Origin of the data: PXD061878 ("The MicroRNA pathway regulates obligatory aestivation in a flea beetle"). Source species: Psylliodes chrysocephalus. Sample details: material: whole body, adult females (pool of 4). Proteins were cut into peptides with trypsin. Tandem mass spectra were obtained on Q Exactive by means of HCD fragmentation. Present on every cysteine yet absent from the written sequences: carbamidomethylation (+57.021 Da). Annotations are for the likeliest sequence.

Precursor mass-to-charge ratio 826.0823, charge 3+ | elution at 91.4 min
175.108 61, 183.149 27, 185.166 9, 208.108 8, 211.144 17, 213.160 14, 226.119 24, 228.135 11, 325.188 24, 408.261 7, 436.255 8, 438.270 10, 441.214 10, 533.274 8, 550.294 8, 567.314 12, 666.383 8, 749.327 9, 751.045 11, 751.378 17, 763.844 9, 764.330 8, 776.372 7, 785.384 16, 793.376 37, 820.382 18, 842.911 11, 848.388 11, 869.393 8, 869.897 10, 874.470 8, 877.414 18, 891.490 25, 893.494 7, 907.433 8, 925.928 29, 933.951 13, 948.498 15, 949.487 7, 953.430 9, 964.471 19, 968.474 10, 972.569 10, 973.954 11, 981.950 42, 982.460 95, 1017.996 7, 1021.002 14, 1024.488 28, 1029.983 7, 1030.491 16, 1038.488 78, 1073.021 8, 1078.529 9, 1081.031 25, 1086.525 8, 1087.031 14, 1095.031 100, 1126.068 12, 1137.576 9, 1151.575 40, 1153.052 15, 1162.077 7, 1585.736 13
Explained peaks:
- y2, 175.108
- b9, 891.490
- b3, 226.119
- y9, 964.471
- y20+++ isotope, 751.378
- y14, 1585.736
- y20+++, 751.045
- b6-NH3, 533.274
- b5, 436.255
- b6, 550.294
- b9-NH3, 874.470
- b3-H2O, 208.108
- a5, 408.261
Proposed sequence: GPAPLNLEVPPYTYPEEGLLIVG plus a calcium ion in place of two protons (+37.947 Da), site not determined
Estimated confidence: possible
Observed mass: 2475.225 Da